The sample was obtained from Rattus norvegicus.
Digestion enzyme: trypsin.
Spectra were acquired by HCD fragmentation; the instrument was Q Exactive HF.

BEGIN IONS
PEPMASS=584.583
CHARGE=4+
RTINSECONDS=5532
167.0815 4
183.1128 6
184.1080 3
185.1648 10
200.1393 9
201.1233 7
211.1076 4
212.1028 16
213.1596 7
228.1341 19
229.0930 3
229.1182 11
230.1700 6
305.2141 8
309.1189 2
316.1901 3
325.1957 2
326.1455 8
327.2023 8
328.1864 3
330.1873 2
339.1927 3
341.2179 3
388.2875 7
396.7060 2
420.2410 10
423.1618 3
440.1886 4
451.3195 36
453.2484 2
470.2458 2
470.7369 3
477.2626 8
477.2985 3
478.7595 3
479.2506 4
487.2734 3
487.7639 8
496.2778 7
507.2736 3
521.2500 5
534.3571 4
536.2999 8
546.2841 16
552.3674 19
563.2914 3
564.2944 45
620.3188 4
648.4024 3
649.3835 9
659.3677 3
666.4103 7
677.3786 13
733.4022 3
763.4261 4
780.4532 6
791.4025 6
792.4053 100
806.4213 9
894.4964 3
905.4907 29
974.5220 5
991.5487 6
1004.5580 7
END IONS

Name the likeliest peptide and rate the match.
1. [+304.2071]-DGSIDLVINLPNNNTK[+304.2071] (0.99)

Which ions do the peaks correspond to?
451.32	y_1 +K[+304.2071]
552.37	y_2 +T
666.41	y_3 +N
780.45	y_4 +N
894.50	y_5 +N
991.55	y_6 +P
496.28	y_6(2+)
420.24	b_1 +[+304.2071]-D
477.26	b_2 +G
564.29	b_3 +S
677.38	b_4 +I
792.41	b_5 +D
905.49	b_6 +L
1004.56	b_7 +V
534.36	y_2-H2O
648.40	y_3-H2O
649.38	y_3-NH3
325.20	y_3-NH3(2+)
763.43	y_4-NH3
974.52	y_6-NH3
487.27	y_6-H2O(2+)
487.76	y_6-NH3(2+)
546.28	b_3-H2O
659.37	b_4-H2O
536.30	a_3
183.11	int SI-H2O
184.11	int PN-CO
185.16	int LV-CO
200.14	int IN-CO
201.12	int SI
212.10	int PN
213.16	int LV
228.13	int IN
229.09	int NN
229.12	int ID
326.15	int PNN
327.20	int VIN
328.19	int DLV
341.22	int INL
440.19	int PNNN
305.21	cleaved tag

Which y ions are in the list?
y1, y2, y3, y4, y5 and y6.

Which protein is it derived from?
Carbamoyl-phosphate synthase [ammonia], mitochondrial (Cps1, P07756), residues 1429 to 1444.